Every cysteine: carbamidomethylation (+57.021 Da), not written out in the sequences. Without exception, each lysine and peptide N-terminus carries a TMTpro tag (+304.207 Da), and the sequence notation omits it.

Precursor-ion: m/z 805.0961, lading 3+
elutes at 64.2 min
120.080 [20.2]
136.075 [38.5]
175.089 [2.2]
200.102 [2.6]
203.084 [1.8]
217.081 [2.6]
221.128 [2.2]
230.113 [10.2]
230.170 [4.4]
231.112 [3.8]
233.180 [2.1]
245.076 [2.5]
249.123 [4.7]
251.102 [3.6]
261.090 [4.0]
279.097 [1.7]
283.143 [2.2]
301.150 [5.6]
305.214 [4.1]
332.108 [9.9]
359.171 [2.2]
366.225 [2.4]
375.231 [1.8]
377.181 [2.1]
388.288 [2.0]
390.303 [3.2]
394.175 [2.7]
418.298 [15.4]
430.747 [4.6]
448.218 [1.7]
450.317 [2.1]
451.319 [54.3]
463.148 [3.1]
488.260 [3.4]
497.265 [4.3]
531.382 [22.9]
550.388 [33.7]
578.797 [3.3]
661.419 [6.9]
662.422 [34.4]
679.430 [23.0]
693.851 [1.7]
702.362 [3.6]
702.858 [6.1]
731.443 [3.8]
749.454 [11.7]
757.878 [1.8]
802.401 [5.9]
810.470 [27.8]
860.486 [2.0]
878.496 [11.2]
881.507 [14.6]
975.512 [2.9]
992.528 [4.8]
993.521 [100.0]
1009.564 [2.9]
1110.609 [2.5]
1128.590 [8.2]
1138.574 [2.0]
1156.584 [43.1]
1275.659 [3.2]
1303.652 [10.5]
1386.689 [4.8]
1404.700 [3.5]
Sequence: LLMSEDYFTQAMEVK
Estimated confidence: 0.90
Also possible: nothing close
Modifications: only the fixed ones; Molecular formula: C96[13C]14H175N19[15N]4O32S2; Intensity explained: 92%; Backbone bonds with an ion: 14 of 14; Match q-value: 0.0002; Source protein: Leucine-rich PPR motif-containing protein, mitochondrial (LRPPRC, P42704); Position in protein: 1076-1090; Organism: Homo sapiens; Precursor neutral mass: 2412.266 Da; Order not shown by the fragments: none
Annotation:
| m/z | ion |
|---|---|
| 451.319 | y(1) |
| 550.388 | y(2) |
| 679.430 | y(3) |
| 810.470 | y(4) |
| 881.507 | y(5) |
| 1009.564 | y(6) |
| 1110.609 | y(7) |
| 418.298 | b(1) |
| 531.382 | b(2) |
| 662.422 | b(3) |
| 749.454 | b(4) |
| 878.496 | b(5) |
| 993.521 | b(6) |
| 1156.584 | b(7) |
| 1303.652 | b(8) |
| 1404.700 | b(9) |
| 661.419 | y(3)-H2O |
| 702.362 | y(9)-NH3++ |
| 731.443 | b(4)-H2O |
| 860.486 | b(5)-H2O |
| 975.512 | b(6)-H2O |
| 1138.574 | b(7)-H2O |
| 1386.689 | b(9)-H2O |
| 390.303 | a(1) |
| 1128.590 | a(7) |
| 1275.659 | a(8) |
| 175.089 | internal-AM-CO |
| 200.102 | internal-QA |
| 203.084 | internal-AM |
| 217.081 | internal-SE |
| 221.128 | internal-FT-CO |
| 230.113 | internal-TQ |
| 231.112 | internal-FT-H2O |
| 245.076 | internal-ED |
| 249.123 | internal-FT |
| 251.102 | internal-DY-CO |
| 261.090 | internal-ME |
| 279.097 | internal-DY |
| 301.150 | internal-TQA |
| 332.108 | internal-SED |
| 359.171 | internal-FTQ-H2O |
| 377.181 | internal-FTQ |
| 448.218 | internal-FTQA |
| 463.148 | internal-MSED |
| 120.080 | imm. F |
| 136.075 | imm. Y |
| 305.214 | whole tag |
| 702.858 | y(9)-NH3++ 13C |

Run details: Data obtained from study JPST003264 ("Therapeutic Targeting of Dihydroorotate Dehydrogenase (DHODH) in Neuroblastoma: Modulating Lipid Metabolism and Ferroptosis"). Species of origin: Homo sapiens. Recorded for this sample: strain: SK-N-BE(2)C; material: cells; medium: DMEM with 10% fetal bovine serum; mixed conditions: Regorafenib vs DMSO vehicle, DHODH shRNA knockdown vs LacZ control; fraction: fraction 7. Proteins were cut into peptides with trypsin. Acquisition details: instrument Orbitrap Fusion Lumos, fragmentation HCD.